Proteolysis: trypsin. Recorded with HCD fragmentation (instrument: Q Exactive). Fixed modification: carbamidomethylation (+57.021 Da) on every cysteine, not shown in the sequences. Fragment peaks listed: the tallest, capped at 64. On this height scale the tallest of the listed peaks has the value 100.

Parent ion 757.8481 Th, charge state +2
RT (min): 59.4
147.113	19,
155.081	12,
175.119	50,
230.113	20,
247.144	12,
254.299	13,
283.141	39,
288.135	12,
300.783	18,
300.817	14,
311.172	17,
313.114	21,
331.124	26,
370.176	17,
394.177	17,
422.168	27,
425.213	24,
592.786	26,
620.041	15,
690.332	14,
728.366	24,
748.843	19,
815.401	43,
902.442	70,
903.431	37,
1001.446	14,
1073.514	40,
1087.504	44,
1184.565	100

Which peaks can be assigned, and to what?
| m/z | ion |
|---|---|
| 175.12 | y1 +R |
| 425.21 | y3 +YS |
| 728.37 | y6 +GFV |
| 815.40 | y7 +S |
| 902.44 | y8 +S |
| 1087.50 | y10 +GQ |
| 1184.57 | y11 +P |
| 592.79 | y11++ |
| 331.12 | b3 +QDS |
| 313.11 | b3-H2O |
| 748.84 | precursor-H2O++ |
| 155.08 | int. PG |
| 247.14 | int. FV |
| 283.14 | int. PGQ |

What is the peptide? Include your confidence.
QDSPGQSSGFVYSR
Assignment confidence: almost certain, 99%
Not ruled out: none close